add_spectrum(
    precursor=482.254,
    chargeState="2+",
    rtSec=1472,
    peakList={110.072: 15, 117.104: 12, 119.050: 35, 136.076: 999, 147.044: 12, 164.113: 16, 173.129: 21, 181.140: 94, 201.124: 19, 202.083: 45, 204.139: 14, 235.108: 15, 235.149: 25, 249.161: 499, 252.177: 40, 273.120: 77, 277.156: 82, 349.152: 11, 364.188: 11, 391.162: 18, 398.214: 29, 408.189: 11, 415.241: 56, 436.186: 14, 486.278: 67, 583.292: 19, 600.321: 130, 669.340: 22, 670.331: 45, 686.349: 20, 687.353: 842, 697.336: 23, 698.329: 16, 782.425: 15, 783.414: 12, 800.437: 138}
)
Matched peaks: 136.08 = Y immonium, 164.11 = y1-NH3, 173.13 = internal LS-CO, 181.14 = y1, 201.12 = internal LS, 202.08 = internal SN, 235.11 = internal AY, 235.15 = y2-NH3, 249.16 = a2, 252.18 = y2, 273.12 = internal SNA, 277.16 = b2, 349.15 = internal NAY, 364.19 = b3, 398.21 = y3-NH3, 415.24 = y3, 436.19 = internal SNAY, 486.28 = y4, 583.29 = y5-NH3, 600.32 = y5, 669.34 = y6-H2O, 670.33 = y6-NH3, 687.35 = y6, 782.43 = y7-H2O, 783.41 = y7-NH3, 800.44 = y7
Top hit: YLSNAYAR[Label:13C(6)]
Match confidence: firm, 99%
Formula: C37[13C]6H64N12O13
Bonds covered: 7 of 7
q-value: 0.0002
From protein: Chloride intracellular channel protein 1 (CLIC1, O00299)
Measured neutral mass: 962.493 Da
Residues the ladder does not order: none

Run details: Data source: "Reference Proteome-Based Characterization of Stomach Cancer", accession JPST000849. Sample source (organism): Homo sapiens. Quantitative proteomic characterization of stomach (gastric) cancer cell lines using a SILAC-labelled reference proteome as an internal standard. Several gastric cancer cell lines (SNU-1, SNU-5, SNU-16, MKN-45, MKN-74) were analysed with replicates and peptide fractionation. Sample conditions: strain: SNU-16; material: cells; health: stomach cancer; fraction: fraction 6. Proteolysis was carried out with trypsin. Spectra were recorded on Q Exactive using HCD fragmentation.